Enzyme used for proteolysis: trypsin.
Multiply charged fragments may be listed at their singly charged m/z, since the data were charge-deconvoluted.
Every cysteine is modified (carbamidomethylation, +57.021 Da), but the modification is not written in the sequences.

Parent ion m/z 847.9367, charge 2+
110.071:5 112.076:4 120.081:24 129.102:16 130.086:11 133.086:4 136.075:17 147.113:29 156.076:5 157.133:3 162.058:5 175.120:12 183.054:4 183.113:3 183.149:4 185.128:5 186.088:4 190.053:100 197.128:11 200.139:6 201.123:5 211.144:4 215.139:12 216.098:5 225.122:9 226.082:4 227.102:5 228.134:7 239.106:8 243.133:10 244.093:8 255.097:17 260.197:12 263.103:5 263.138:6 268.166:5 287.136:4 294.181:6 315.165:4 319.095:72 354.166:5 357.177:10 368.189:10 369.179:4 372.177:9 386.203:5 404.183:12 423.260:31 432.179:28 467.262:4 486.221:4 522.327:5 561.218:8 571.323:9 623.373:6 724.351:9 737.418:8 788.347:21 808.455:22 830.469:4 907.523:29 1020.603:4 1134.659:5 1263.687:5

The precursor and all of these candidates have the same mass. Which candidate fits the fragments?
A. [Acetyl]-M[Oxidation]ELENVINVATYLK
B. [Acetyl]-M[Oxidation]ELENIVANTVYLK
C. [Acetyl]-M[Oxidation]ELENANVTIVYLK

[Acetyl]-M[Oxidation]ELENIVANTVYLK, labeled B. Ion matches (b and y): 11 for A, 16 for B and 11 for C.

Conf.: near certain
Peaks accounted for: 129.102 (y1-H2O), 130.086 (y1-NH3), 136.075 (imm(Y)), 147.113 (y1), 162.058 (a1), 183.113 (int(TV-H2O)), 186.088 (int(AN)), 190.053 (b1), 200.139 (int(NI-CO)), 201.123 (int(TV)), 215.139 (int(EL-CO)), 216.098 (int(NT)), 225.122 (int(EL-H2O)), 226.082 (int(EN-H2O)), 228.134 (int(NI)), 243.133 (int(EL)), 244.093 (int(EN)), 255.097 (b2-CH4SO), 260.197 (y2), 263.138 (int(VY)), 287.136 (int(ANT)), 315.165 (int(NTV)), 319.095 (b2), 354.166 (int(ELE-H2O)), 357.177 (int(LEN)), 372.177 (int(ELE)), 386.203 (int(VANT)), 404.183 (a3), 423.260 (y3), 432.179 (b3), 486.221 (int(ELEN)), 522.327 (y4), 561.218 (b4), 623.373 (y5), 724.351 (b6-CH4SO), 737.418 (y6), 788.347 (b6), 808.455 (y7), 907.523 (y8), 1020.603 (y9), 1134.659 (y10), 1263.687 (y11)